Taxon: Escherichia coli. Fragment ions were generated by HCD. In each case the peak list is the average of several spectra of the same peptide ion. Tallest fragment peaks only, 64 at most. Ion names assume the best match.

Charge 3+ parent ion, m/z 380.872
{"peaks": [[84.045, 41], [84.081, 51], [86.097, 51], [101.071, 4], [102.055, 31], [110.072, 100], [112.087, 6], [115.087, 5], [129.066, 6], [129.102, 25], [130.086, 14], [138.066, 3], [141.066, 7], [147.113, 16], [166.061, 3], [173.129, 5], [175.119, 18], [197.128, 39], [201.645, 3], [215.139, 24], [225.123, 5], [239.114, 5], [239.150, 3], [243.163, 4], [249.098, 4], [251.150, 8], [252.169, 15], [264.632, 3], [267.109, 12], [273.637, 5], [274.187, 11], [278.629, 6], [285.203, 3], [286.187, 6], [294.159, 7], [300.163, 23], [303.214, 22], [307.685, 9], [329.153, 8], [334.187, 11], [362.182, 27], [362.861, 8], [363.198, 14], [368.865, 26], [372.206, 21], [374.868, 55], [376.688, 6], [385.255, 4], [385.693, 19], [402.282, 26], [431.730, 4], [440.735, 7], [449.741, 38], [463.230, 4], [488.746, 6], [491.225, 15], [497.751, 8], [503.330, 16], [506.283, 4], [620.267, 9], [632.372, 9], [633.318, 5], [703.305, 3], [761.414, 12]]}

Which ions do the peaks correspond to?
147.113 y1 +K | 303.214 y2 +R | 402.282 y3 +V | 201.645 y3++ | 503.330 y4 +T | 252.169 y4++ | 632.372 y5 +E | 761.414 y6 +E | 449.741 y7++ +H | 300.163 y7+++ | 506.283 y8++ +L | 497.751 b8++ | 129.102 y1-H2O | 130.086 y1-NH3 | 285.203 y2-H2O | 286.187 y2-NH3 | 385.255 y3-NH3 | 243.163 y4-H2O++ | 307.685 y5-H2O++ | 372.206 y6-H2O++ | 440.735 y7-H2O++ | 225.123 b2-H2O | 362.182 b3-H2O | 491.225 b4-H2O | 620.267 b5-H2O | 488.746 b8-H2O++ | 102.055 a1 | 215.139 a2 | 374.868 precursor-H2O+++ | 239.114 int HE-CO | 249.098 int HE-H2O | 251.150 int LH | 267.109 int HE | 84.045 E-H2O immonium | 84.081 K-NH3 immonium | 86.097 L/I immonium | 110.072 H immonium | 112.087 R-NH3 immonium

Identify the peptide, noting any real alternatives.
{"ELHEETVRK": 0.99}